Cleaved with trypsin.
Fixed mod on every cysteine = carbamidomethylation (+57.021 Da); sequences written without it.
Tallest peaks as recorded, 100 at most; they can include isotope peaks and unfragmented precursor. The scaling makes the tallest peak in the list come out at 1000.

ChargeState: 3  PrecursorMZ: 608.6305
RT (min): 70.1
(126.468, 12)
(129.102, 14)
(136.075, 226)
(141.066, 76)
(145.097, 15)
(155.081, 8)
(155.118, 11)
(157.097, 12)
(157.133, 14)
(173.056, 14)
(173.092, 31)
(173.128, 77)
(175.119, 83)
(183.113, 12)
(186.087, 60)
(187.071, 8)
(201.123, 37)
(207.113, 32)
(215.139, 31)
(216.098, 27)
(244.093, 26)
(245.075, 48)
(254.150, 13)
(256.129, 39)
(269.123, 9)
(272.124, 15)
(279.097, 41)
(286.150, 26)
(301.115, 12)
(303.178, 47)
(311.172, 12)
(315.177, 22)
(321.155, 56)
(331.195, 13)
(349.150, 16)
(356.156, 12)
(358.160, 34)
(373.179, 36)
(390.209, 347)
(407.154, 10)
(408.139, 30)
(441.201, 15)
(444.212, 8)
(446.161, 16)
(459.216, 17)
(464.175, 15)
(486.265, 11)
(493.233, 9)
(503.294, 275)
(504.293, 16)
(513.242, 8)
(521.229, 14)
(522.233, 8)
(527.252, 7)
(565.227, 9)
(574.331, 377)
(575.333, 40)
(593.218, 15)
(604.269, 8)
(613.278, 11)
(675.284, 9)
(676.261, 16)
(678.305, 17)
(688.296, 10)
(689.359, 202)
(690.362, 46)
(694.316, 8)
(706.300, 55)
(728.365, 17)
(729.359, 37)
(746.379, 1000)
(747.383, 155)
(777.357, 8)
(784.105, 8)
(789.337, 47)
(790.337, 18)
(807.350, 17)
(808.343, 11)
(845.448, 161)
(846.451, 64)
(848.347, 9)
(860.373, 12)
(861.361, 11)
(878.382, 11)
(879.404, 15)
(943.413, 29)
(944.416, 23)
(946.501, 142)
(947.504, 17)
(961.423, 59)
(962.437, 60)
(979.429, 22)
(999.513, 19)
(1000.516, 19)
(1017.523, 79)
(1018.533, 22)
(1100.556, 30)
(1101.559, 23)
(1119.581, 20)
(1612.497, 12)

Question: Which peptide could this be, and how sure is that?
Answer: GGAYDELTATVGDALSQR (99%)

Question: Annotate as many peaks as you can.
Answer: 129.102 internal VG-CO; 136.075 imm. Y; 145.097 internal TA-CO; 155.081 internal TA-H2O; 157.097 internal VG; 173.056 internal GD; 173.092 internal TA; 173.128 internal TV-CO; 175.119 y1; 183.113 internal TV-H2O; 186.087 b3; 187.071 internal DA; 201.123 internal TV; 215.139 internal LT; 216.098 internal SQ; 244.093 internal GDA; 245.075 internal DE; 272.124 internal VGD; 279.097 internal YD; 286.150 y2-NH3; 303.178 y2; 321.155 a4; 349.150 b4; 358.160 internal DEL; 373.179 y3-NH3; 390.209 y3; 407.154 internal GAYD; 408.139 internal YDE; 446.161 b5-H2O; 464.175 b5; 486.265 y4-NH3; 503.294 y4; 504.293 y4 iso1; 565.227 a6; 574.331 y5; 575.333 y5 iso1; 593.218 b6; 678.305 a7; 688.296 b7-H2O; 689.359 y6; 690.362 y6 iso1; 706.300 b7; 728.365 y7-H2O; 729.359 y7-NH3; 746.379 y7; 747.383 y7 iso1; 789.337 b8-H2O; 790.337 b8-H2O iso1; 807.350 b8; 845.448 y8; 846.451 y8 iso1; 860.373 b9-H2O; 878.382 b9; 946.501 y9; 947.504 y9 iso1; 961.423 b10-H2O; 979.429 b10; 999.513 y10-H2O; 1000.516 y10-H2O iso1; 1017.523 y10; 1018.533 y10 iso1